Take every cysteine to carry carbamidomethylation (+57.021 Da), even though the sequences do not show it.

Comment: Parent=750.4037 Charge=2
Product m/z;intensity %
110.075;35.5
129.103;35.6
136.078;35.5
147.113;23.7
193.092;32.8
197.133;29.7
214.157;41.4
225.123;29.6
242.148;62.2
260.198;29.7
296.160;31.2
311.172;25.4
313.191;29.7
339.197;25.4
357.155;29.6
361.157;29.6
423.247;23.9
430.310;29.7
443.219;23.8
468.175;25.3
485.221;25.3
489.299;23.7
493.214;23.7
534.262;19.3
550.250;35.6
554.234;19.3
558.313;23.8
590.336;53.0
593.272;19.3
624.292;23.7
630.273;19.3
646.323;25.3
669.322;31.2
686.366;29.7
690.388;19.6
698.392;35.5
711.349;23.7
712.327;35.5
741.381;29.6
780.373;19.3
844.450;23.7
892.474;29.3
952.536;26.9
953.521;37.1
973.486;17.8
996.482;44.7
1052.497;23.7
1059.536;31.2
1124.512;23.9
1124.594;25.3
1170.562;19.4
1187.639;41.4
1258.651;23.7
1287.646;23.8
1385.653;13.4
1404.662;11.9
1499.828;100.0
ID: QLAQNNQLCVALK (confidence 0.99)
Modifications: only the fixed ones
Calculated monoisotopic mass: 1498.7926 Da
Precursor mass error: +0.2 ppm
Share of listed intensity explained: 35%
Bond coverage: 8 of 12
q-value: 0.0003
Protein's organism: Mus musculus
Peak labels: 147.113 is y1 +K, 260.198 is y2 +L, 430.310 is y4 +VA, 590.336 is y5 +C, 1187.639 is y10, 1258.651 is y11 +A, 686.366 is y12 2+ +L, 242.148 is b2 +QL, 313.191 is b3 +A, 669.322 is b6 +QNN, 129.103 is y1-H2O, 225.123 is b2-NH3, 296.160 is b3-NH3, 780.373 is b7-NH3, 892.474 is b8-H2O, 1052.497 is b9-H2O, 214.157 is a2, 357.155 is internal QNN

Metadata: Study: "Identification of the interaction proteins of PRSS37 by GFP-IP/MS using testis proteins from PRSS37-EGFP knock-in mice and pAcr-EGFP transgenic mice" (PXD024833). Taxon: Mus musculus. Conditions of this sample: material: testis; genotype: PRSS37-EGFP knock-in heterozygous; extract: anti-GFP immunoprecipitation. Digestion protease: trypsin. Spectra from TripleTOF 5600.